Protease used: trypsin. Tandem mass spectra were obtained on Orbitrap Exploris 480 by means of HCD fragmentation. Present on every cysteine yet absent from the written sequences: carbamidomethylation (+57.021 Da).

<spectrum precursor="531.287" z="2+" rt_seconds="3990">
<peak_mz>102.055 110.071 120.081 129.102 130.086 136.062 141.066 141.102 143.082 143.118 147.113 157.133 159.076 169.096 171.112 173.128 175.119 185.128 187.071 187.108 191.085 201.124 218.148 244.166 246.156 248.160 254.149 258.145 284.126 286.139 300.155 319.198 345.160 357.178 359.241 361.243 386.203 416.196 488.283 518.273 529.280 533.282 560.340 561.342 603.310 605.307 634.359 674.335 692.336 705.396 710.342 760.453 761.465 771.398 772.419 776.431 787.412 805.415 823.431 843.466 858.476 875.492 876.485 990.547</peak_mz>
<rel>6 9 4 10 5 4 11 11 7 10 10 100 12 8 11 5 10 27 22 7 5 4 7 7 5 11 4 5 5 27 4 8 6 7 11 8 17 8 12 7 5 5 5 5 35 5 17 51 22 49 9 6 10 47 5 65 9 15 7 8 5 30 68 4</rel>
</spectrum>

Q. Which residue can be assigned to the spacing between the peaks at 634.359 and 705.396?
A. The distance between the peaks is 71.037, which fits the residue mass of alanine (A), 71.037.

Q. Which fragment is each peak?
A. 129.102 y(1)-18, 130.086 y(1)-17, 147.113 y(1), 159.076 a(2), 187.071 b(2), 248.160 y(2), 258.145 a(3), 286.139 b(3), 345.160 internal ACL, 357.178 b(4), 361.243 y(3), 416.196 internal AACL, 634.359 y(5), 705.396 y(6), 776.431 y(7), 858.476 y(8)-17

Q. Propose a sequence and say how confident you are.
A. ADVAACLITK
Confidence: 0.99

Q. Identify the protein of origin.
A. Solute-binding component of ABC transporter (RL0489, Q1MM20, Rhizobium johnstonii), residues 24 to 33 (other genes whose proteins hold it: 10).

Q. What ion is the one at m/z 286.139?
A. That's b(3) at m/z 286.139, in other words the first 3 residues (ADV), charge 1+.